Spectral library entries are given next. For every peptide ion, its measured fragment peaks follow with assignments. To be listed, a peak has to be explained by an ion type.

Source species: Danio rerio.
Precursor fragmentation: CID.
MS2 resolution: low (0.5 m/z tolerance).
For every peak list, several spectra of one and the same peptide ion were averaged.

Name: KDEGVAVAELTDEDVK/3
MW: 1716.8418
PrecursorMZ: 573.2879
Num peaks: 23
246.20 57 y2
361.20 89 y3
386.20 65 b8++
410.20 63 y7++
497.80 74 b10-H2O++
506.80 348 b10++
511.20 58 b5-H2O
529.20 130 b5
530.20 56 b5 isotope
557.20 218 b11++
567.60 999 precursor-H2O+++
595.80 59 y11++
605.20 251 y5
614.80 104 b12++
679.20 96 b13++
699.40 99 b7
706.40 558 y6
727.80 69 b14-H2O++
770.40 72 b8
786.40 410 b15++
819.40 75 y7
899.40 58 b9
948.40 41 y8
ID confidence: 99%

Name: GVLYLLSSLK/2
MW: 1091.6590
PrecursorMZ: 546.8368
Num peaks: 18
270.20 243 b3
347.20 711 y3
405.20 149 a4
416.20 160 y4-H2O or b4-NH3
433.20 372 b4
434.40 999 y4
435.20 195 y4 isotope
468.80 798 y8++
537.80 267 precursor-H2O++
659.40 849 b6
660.40 799 y6
661.60 226 y6 isotope
728.40 154 b7-H2O
746.40 521 b7
747.60 181 b7 isotope
823.60 565 y7
824.60 217 y7 isotope
936.60 348 y8
ID confidence: 99%